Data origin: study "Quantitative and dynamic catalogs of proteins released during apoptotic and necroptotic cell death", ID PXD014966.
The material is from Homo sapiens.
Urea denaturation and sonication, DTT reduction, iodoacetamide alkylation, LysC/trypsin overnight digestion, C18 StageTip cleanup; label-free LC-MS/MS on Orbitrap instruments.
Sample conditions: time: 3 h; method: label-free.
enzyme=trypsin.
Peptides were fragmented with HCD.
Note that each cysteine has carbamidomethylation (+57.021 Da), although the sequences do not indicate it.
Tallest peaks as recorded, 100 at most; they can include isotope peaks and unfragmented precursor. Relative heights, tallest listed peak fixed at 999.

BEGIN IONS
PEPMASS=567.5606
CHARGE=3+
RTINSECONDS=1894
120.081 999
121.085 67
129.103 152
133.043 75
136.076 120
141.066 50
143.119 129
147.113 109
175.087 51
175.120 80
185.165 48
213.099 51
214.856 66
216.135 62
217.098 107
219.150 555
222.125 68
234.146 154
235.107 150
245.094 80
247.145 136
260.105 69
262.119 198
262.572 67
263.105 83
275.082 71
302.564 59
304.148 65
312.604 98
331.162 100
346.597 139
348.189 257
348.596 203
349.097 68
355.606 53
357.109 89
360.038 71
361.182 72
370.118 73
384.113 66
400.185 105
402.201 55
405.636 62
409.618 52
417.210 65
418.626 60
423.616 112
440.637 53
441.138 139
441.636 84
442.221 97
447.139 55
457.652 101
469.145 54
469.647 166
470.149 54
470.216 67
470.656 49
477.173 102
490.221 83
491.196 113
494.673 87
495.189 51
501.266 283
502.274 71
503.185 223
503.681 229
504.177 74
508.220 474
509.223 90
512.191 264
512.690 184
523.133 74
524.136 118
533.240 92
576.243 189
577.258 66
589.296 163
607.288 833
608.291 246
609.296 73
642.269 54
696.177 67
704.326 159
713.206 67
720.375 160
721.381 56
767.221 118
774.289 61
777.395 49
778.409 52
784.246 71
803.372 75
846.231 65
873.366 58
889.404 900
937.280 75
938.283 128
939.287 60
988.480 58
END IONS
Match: FNAHGDANTIVCNSK plus an iron(III) ion in place of three protons (+52.911 Da), site not determined
Reliability: 0.90
Observed mass: 1699.660 Da
Peak annotations:
imm F	120.081
imm F isotope	121.085
y1-H2O	129.103
imm C(cam)	133.043
y1	147.113
y2-H2O	216.135
y2	234.146
b2-NH3	245.094
b2	262.119
y5²⁺	304.148
y3-NH3	331.162
y3	348.189
b8²⁺	440.637
a4	442.221
b4	470.216
y4-NH3	491.196
y4	508.220
y4 isotope	509.223
y5	607.288
y5 isotope	608.291
y5 2nd isotope	609.296
y6	720.375
y6 isotope	721.381